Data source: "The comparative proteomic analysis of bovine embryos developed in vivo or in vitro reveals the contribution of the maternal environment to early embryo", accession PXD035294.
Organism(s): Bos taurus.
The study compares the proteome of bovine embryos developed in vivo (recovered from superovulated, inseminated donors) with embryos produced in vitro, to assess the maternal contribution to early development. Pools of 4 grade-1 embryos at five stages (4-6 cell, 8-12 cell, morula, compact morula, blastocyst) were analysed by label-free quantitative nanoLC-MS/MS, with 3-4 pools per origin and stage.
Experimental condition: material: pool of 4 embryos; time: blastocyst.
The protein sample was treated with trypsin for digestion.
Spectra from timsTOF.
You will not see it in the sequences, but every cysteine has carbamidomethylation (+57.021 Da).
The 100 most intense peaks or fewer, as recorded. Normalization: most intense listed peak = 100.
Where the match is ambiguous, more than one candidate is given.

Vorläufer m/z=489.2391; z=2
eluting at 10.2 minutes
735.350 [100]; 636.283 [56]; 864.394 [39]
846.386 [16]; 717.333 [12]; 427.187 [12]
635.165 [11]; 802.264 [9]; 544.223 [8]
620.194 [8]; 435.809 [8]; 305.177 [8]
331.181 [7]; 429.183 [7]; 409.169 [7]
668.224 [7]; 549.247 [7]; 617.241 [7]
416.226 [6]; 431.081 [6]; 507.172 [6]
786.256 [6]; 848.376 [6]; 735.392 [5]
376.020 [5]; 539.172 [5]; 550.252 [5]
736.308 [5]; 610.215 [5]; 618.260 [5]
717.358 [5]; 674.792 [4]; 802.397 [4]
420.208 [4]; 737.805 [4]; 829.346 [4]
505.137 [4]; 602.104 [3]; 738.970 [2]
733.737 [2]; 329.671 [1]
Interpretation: IEVSEDGTK, 0.99
Chemical formula: C40H68N10O18
Theoretical neutral mass: 976.4713 Da
Intensity explained: 56%
Bonds covered: 6 of 8
Precursor neutral mass: 976.464 Da
Order not fixed by the main ion series: G7-K9
Peak labels:
ion	m/z
y3	305.177
y4	420.208
y5	549.247
y6	636.283
y7-H2O	717.333
y7	735.350
y8-H2O	846.386
y8	864.394